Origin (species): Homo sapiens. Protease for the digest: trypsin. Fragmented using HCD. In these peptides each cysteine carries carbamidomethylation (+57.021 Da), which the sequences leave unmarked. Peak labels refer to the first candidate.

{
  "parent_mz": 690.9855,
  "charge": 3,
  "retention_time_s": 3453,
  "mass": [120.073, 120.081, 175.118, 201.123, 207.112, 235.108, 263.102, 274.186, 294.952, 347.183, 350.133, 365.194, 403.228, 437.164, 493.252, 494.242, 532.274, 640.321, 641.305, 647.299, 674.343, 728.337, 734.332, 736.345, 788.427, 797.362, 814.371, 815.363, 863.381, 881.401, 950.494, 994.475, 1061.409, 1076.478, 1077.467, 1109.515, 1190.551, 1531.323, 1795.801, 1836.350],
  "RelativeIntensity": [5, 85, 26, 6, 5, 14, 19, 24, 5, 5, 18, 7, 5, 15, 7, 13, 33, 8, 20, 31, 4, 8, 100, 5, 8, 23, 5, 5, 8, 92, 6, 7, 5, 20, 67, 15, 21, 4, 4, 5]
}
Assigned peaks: [(175.118, "y1"), (274.186, "y2"), (403.228, "y3"), (532.274, "y4"), (647.299, "y5"), (734.332, "y6"), (881.401, "y7"), (994.475, "y8"), (1109.515, "y9"), (365.194, "b3"), (494.242, "b4"), (641.305, "b5"), (728.337, "b6"), (815.363, "b7"), (1077.467, "b9"), (1190.551, "b10"), (863.381, "y7-H2O"), (347.183, "b3-H2O"), (797.362, "b7-H2O"), (207.112, "internal FS-CO"), (235.108, "internal FS"), (263.102, "internal FD"), (350.133, "internal SFD"), (437.164, "internal SSFD"), (120.081, "Imm-F")]
Likeliest peptide: HNIQ[Deamidated]FSSFDIFSDEEVR, highly likely, 95%
Mods: deamidation on Q4
Monoisotopic mass: 2069.9330 Da
Mass error: +0.8 ppm
Matched intensity: 87%
From protein: Glutaredoxin-3 (GLRX3, O76003)
Organism: Homo sapiens
Observed mass: 2069.935 Da